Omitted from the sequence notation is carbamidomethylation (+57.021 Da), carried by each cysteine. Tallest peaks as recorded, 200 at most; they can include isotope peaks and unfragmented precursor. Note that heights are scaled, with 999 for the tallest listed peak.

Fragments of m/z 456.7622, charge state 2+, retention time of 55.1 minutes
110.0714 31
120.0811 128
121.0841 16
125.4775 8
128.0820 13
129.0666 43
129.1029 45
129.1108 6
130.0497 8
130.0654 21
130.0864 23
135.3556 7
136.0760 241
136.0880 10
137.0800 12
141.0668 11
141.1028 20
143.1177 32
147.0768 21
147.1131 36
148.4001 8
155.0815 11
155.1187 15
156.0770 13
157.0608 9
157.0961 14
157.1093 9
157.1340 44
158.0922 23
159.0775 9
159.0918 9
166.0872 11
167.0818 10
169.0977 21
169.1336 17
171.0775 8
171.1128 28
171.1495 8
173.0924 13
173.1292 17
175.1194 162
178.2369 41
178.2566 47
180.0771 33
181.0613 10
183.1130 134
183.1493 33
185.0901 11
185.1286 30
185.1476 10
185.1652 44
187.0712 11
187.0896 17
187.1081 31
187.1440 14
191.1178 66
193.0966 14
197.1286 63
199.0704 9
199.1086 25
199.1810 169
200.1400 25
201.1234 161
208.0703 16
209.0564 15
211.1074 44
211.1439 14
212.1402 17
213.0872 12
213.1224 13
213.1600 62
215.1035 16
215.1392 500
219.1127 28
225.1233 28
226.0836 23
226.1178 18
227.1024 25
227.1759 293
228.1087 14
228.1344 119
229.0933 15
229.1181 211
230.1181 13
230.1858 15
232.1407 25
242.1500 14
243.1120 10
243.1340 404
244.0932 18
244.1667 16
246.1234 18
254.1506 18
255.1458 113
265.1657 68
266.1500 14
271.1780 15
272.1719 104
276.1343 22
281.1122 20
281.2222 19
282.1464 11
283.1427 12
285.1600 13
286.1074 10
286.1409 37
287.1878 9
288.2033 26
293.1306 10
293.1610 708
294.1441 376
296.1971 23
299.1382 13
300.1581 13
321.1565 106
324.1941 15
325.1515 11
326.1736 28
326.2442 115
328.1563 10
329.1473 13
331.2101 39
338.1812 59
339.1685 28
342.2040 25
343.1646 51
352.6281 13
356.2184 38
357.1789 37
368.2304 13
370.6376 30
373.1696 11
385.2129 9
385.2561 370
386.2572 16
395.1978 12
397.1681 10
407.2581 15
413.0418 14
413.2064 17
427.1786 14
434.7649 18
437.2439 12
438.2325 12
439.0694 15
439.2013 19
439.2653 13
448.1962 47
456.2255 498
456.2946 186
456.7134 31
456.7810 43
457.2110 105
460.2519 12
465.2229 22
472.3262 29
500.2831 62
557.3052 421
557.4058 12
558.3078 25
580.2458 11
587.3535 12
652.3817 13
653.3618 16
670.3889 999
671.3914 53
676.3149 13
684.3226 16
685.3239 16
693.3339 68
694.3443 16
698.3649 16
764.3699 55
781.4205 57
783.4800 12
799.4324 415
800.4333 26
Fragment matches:
  143.1177 int. LG-CO
  157.1093 y1-H2O
  158.0922 y1-NH3
  171.1128 int. LG
  175.1194 y1
  183.1493 int. LP-CO
  201.1234 int. DL-CO
  211.1439 int. LP
  215.1392 a2
  225.1233 b2-H2O
  229.1181 int. DL
  243.1340 b2
  255.1458 y2-NH3
  272.1719 y2
  282.1464 int. ELG-H2O
  286.1409 int. LGD
  300.1581 int. ELG
  326.1736 int. DLP
  356.2184 b3
  368.2304 y3-NH3
  385.2561 y3
  386.2572 y3+i
  500.2831 y4
  557.3052 y5
  558.3078 y5+i
  652.3817 y6-H2O
  653.3618 y6-NH3
  670.3889 y6
  671.3914 y6+i
  781.4205 y7-H2O
  799.4324 y7
  800.4333 y7+i
Assignment: IELGDLPR, almost certain, 99%
Chemical formula: C40H69N11O13 | Theoretical neutral mass: 911.5076 Da | Intensity explained: 43% | Backbone bonds with an ion: 7 of 7 | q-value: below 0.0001 | Neutral mass: 911.510 Da | Order not shown by the fragments: none

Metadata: Organism of origin: Moorella thermoacetica ATCC 39073. Experimental condition: strain: ATCC 39073. Protein digestion was performed with trypsin. Mass spectrometer: Orbitrap Fusion Lumos. Fragmentation method: HCD.